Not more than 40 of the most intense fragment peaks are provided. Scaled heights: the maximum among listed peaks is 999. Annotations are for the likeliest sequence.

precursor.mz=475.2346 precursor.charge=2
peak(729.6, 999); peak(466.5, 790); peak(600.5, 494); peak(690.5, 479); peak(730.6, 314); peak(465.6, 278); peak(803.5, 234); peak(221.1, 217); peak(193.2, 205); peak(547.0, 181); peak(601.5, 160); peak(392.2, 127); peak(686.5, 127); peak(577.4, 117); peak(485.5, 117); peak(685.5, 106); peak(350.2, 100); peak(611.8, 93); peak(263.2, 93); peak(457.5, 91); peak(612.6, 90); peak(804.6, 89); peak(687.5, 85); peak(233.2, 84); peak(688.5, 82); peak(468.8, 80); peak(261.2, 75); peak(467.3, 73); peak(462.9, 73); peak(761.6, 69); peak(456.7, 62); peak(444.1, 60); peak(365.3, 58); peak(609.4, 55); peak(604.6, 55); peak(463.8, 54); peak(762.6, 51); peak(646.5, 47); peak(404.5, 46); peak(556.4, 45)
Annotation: 485.5 y4; 600.5 y5 +D; 729.6 y6 +E; 365.3 y6(2+); 221.1 b2 +GY; 350.2 b3 +E; 803.5 b7; 193.2 a2; 466.5 parent-H2O(2+); 601.5 y5 iso1; 730.6 y6 iso1; 804.6 b7 iso1
Interpretation: GYEDPLQK
Estimated confidence: 0.95
Elemental formula: C42H64N10O15 | Precursor error: -0.6 ppm | Bond coverage: 4 of 7

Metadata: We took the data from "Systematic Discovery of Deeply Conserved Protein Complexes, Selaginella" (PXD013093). The biological source of the sample is Selaginella moellendorffii. Recorded for this sample: run type: fraction series; material: green tissue; extract: native protein extract, size exclusion chromatography; fraction: SEC fraction 05. The digestion used trypsin. Analysis was carried out on Orbitrap Fusion Lumos. The fragment scans are low resolution (about ±0.5 m/z).